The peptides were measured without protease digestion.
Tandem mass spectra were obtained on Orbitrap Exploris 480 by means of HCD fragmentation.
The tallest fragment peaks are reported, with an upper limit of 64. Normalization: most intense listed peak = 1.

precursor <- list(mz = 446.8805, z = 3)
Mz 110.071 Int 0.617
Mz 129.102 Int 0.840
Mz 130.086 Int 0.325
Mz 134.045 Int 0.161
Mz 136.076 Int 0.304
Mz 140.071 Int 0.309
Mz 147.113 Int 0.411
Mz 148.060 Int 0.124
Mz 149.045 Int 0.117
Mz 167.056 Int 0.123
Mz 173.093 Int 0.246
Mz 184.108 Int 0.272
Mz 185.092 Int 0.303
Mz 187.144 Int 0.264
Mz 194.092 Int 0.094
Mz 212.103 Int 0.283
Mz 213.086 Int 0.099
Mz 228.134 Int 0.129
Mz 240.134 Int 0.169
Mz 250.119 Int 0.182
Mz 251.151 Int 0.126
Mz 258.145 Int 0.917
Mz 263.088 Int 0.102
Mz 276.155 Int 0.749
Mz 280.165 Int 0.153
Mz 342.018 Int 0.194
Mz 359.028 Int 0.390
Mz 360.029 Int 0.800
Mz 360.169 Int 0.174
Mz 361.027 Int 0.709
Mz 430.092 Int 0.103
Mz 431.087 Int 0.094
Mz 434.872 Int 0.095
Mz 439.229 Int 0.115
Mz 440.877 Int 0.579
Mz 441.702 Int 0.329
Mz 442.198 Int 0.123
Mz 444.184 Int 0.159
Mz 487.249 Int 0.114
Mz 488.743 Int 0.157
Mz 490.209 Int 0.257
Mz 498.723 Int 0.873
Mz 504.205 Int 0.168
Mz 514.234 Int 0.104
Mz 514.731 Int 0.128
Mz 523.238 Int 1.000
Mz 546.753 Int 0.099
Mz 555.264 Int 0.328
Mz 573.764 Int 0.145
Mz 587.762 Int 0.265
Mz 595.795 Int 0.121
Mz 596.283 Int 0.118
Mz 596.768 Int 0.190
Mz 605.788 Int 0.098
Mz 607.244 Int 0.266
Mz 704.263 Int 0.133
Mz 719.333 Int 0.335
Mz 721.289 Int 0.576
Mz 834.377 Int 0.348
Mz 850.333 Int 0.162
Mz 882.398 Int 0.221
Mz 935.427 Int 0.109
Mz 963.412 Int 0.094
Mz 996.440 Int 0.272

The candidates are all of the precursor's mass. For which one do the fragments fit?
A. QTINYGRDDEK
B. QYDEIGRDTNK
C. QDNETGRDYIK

Option A: QTINYGRDDEK. The number of matched b and y ions is 11 for A, 3 for B and 3 for C.

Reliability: confident, 99%
Ions assigned:
129.10,y1-18
130.09,y1-17
136.08,Imm-Y
147.11,y1
212.10,b2-18
213.09,b2-17
228.13,internal-IN
258.15,y2-18
276.16,y2
360.17,y6^2+
439.23,b4-18
440.88,p-18^3+
441.70,y7^2+
444.18,internal-GRDD
490.21,y8-17^2+
498.72,y8^2+
523.24,b9-18^2+
546.75,y9-17^2+
555.26,y9^2+
587.76,b10-18^2+
596.77,b10^2+
605.79,y10^2+
719.33,y6
882.40,y7
996.44,y8